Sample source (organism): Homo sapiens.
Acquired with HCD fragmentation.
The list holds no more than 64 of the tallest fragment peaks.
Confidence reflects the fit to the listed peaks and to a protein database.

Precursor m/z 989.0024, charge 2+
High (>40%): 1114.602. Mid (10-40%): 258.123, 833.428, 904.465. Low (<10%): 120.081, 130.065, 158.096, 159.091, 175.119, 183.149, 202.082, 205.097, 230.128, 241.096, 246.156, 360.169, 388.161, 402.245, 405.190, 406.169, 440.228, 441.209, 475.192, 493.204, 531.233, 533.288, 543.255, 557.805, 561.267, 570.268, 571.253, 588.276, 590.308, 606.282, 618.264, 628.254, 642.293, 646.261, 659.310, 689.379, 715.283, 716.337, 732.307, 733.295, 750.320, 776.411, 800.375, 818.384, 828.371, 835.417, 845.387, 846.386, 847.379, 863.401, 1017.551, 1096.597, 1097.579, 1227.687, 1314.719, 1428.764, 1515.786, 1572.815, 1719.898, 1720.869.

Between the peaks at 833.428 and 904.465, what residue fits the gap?
Subtraction gives 71.037, which matches the residue mass of alanine (A) (71.037).

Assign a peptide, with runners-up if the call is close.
{"WAFGSNSLPIAGSVGMGVAR": 0.99}

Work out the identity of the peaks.
120.081 -> immonium F; 159.091 -> immonium W; 175.119 -> y1; 202.082 -> int SN; 205.097 -> int FG; 230.128 -> a2; 246.156 -> y2; 258.123 -> b2; 402.245 -> y4; 405.190 -> b3; 406.169 -> int FGSN; 531.233 -> b5-H2O; 533.288 -> y5; 557.805 -> y12 2+; 590.308 -> y6; 646.261 -> b6-NH3; 689.379 -> y7; 732.307 -> b7-H2O; 733.295 -> b7-NH3; 750.320 -> b7; 776.411 -> y8; 833.428 -> y9; 845.387 -> b8-H2O; 863.401 -> b8; 904.465 -> y10; 1017.551 -> y11; 1096.597 -> y12-H2O; 1097.579 -> y12-NH3; 1114.602 -> y12; 1227.687 -> y13; 1314.719 -> y14; 1428.764 -> y15; 1515.786 -> y16; 1572.815 -> y17; 1719.898 -> y18

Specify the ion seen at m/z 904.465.
The peak at m/z 904.465 is the ion y10, which here means the last 10 residues (AGSVGMGVAR), charge 1+.